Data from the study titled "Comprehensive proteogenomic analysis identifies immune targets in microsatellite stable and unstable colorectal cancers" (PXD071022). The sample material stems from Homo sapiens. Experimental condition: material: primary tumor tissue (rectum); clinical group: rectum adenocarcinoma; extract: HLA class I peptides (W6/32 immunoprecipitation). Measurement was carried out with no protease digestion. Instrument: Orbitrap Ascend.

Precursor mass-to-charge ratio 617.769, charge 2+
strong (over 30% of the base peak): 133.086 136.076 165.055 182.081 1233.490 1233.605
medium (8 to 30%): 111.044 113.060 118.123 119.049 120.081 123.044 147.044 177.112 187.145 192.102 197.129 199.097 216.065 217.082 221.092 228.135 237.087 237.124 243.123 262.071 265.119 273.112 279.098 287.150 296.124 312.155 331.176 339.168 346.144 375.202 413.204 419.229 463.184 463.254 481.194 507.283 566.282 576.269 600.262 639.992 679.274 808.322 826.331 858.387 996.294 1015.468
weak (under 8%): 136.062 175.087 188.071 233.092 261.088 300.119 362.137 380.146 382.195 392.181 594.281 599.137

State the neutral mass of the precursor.
1233.523 Da; that is (m/z − 1.00728) times 2.

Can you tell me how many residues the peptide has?
It has 10 residues.

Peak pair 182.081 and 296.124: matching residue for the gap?
The match is asparagine (N): gap 114.043, residue mass 114.043.

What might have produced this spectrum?
YTDTICEINY
Conf.: near certain

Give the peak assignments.
  182.081 y1+
  296.124 y2+
  265.119 b2+
  380.146 b3+
  481.194 b4+
  594.281 b5+
  826.331 b7+
  279.098 y2-NH3+
  392.181 y3-NH3+
  362.137 b3-H2O+
  463.184 b4-H2O+
  576.269 b5-H2O+
  679.274 b6-H2O+
  808.322 b7-H2O+
  237.124 a2+
  566.282 a5+
  346.144 int. ICE
  136.076 Imm-Y

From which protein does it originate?
Integrin beta-4 (ITGB4, P16144), residues 609 to 618.